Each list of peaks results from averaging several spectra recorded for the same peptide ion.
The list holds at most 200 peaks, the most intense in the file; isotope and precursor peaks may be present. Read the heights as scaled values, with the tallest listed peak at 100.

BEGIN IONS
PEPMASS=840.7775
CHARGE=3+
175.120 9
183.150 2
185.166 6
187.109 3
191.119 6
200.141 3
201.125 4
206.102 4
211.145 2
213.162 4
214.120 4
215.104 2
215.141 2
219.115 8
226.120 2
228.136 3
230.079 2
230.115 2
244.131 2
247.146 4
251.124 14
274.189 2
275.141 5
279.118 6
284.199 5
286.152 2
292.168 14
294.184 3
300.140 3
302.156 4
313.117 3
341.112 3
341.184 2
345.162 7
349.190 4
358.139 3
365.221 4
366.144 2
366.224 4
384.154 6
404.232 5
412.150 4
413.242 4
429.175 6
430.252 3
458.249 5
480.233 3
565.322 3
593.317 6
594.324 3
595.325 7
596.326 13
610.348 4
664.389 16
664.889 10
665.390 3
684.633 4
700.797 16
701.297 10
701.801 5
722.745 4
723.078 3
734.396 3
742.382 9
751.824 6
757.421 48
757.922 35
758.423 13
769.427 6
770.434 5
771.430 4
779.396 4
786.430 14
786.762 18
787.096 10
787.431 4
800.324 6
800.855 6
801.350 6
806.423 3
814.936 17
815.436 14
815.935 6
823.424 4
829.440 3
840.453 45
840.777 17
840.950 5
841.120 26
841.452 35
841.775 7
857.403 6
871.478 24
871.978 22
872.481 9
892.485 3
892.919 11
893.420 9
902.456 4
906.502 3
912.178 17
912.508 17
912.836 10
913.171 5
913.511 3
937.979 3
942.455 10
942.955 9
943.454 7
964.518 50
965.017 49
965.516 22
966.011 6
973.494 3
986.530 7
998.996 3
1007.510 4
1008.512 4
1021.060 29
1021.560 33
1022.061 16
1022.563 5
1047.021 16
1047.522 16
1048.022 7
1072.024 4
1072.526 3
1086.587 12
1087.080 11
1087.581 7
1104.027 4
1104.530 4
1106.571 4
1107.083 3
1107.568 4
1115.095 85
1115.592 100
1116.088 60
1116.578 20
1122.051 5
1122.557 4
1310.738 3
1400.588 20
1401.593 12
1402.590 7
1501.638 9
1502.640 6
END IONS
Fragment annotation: 175.120 y_1; 734.396 y_6; 664.389 y_11++; 757.421 y_13++; 814.936 y_14++; 871.478 y_15++; 964.518 y_16++; 1021.060 y_17++; 1086.587 y_18++; 1115.095 y_19++; 786.430 y_20+++; 292.168 b_2; 349.190 b_3; 480.233 b_4; 593.317 b_5; 779.396 b_6; 892.485 b_7; 1007.510 b_8; 286.152 y_2-NH3; 1310.738 y_11-NH3; 806.423 y_14-NH3++; 1106.571 y_19-NH3++; 275.141 b_2-NH3; 565.322 a_5; 840.777 precursor+++; 200.141 VQ-CO internal; 228.136 VQ internal; 302.156 GML internal; 430.252 KGML internal; 594.324 b_5 13C; 664.889 y_11++ 13C; 665.390 y_11++ 13C2; 757.922 y_13++ 13C; 758.423 y_13++ 13C2; 786.762 y_20+++ 13C; 787.096 y_20+++ 13C2; 787.431 y_20+++ 13C3; 815.436 y_14++ 13C; 815.935 y_14++ 13C2; 841.120 precursor+++ 13C; 841.452 precursor+++ 13C2; 841.775 precursor+++ 13C3; 871.978 y_15++ 13C; 872.481 y_15++ 13C2; 965.017 y_16++ 13C; 965.516 y_16++ 13C2; 966.011 y_16++ 13C3; 1008.512 b_8 13C; 1021.560 y_17++ 13C; 1022.061 y_17++ 13C2; 1022.563 y_17++ 13C3; 1087.080 y_18++ 13C; 1087.581 y_18++ 13C2; 1107.083 y_19-NH3++ 13C; 1107.568 y_19-NH3++ 13C2; 1115.592 y_19++ 13C; 1116.088 y_19++ 13C2; 1116.578 y_19++ 13C3
Ranking:
#1 YKGMLWIDGEPNRLLFQGVQR [very high]
Mods: none
Elemental formula: C115H178N32O30S
Share of listed intensity explained: 63%
Source protein: Zinc chaperone YjiA (yjiA, P24203)
Residues: 258-278
Protein's organism: Escherichia coli
Residues the ladder does not order: G9-E10, P11-L15, F16-Q20

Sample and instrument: Material from Escherichia coli was analysed. Fragmented by HCD.